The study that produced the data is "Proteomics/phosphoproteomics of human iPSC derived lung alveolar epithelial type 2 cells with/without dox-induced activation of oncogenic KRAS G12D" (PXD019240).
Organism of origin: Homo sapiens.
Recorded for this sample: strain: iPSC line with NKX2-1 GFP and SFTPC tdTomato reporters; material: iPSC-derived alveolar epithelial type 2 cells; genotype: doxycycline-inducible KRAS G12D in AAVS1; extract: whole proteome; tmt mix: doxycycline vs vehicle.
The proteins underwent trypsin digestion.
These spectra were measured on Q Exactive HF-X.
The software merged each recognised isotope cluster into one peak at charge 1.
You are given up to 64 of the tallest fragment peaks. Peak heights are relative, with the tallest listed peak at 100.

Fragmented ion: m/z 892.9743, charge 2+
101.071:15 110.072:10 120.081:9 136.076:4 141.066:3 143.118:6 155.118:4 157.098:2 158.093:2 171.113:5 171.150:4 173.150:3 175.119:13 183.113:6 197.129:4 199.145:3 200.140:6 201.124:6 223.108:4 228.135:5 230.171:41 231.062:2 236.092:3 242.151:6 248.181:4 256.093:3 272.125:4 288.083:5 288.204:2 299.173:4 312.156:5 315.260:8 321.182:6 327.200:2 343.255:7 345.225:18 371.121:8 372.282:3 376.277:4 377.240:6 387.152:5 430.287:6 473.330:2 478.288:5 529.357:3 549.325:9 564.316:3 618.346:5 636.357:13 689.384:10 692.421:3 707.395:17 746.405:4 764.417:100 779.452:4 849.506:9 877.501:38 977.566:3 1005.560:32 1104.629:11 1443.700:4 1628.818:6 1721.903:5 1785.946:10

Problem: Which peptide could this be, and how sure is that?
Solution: [TMT6plex]-ISVYSIMGGSTDGLR, very strong, 99%

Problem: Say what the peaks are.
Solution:
* 136.076 = Y immonium
* 158.093 = y1-NH3
* 175.119 = y1
* 230.171 = intact tag
* 288.204 = y2
* 315.260 = a1
* 343.255 = b1
* 345.225 = y3
* 430.287 = b2
* 529.357 = b3
* 692.421 = b4
* 779.452 = b5
* 1005.560 = b7-H2O

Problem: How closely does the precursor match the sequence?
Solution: Referenced to the computed m/z of 892.9743, the error is 0.0 ppm.

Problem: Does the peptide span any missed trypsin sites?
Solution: None were missed.

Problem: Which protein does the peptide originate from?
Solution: Protein transport protein Sec31A (SEC31A, O94979), residues 328 to 342.